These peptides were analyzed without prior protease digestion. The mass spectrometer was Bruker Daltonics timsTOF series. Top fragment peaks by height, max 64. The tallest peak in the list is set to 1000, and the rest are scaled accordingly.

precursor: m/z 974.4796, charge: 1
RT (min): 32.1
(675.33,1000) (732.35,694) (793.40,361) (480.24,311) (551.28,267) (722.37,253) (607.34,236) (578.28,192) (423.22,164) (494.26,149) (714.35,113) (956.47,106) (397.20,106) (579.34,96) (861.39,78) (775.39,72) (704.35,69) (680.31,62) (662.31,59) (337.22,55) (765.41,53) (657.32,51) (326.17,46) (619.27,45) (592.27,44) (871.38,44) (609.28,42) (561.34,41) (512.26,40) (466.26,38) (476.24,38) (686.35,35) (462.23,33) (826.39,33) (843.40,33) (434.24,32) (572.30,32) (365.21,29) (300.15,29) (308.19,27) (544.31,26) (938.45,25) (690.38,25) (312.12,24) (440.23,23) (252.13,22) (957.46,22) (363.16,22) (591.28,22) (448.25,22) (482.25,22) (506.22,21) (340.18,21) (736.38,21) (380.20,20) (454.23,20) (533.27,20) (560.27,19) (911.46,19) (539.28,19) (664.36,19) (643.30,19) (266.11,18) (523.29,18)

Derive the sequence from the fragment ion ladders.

Precursor m/z = 974.4796, charge = 1+, neutral mass = 973.472 Da.

Stepping through the y ions from the C-terminus, beginning from water plus a proton (19.018):
y 578.28: +559.26 = an unassigned stretch
y 675.33: +97.05 = P
y 732.35: +57.02 = G
y 861.39: +129.04 = E
Remainder from the last y ion to MH+: 113.09 = L/I

The b series goes from the N-terminus, and its starting value is a proton (1.007):
b 300.15: +299.14 = an unassigned stretch
b 397.20: +97.05 = P
b 494.26: +97.06 = P
b 607.34: +113.08 = L/I
b 722.37: +115.03 = D
b 793.40: +71.03 = A
Gap from the last b ion to MH+ - H2O: 163.07 = Y

The matched sequence, LEGPPLDAY, has a theoretical mass of 973.476 Da. Caveat: nothing in these steps tells L from I.

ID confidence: very strong, 99%
Identified fragments:
- y6, 675.33
- y7, 732.35
- b8, 793.40
- b7, 722.37
- b6, 607.34
- y5, 578.28
- int PPLD, 423.22
- b5, 494.26
- y7-H2O, 714.35
- precursor-H2O, 956.47
- b4, 397.20
- a6, 579.34
- y8, 861.39
- b8-H2O, 775.39
- b7-H2O, 704.35
- a8, 765.41
- y6-H2O, 657.32
- int PLD, 326.17
- a5, 466.26
- b5-H2O, 476.24
- y8-H2O, 843.40
- int GPPL, 365.21
- b3, 300.15
- int GPP, 252.13
- precursor-NH3, 957.46
- y5-H2O, 560.27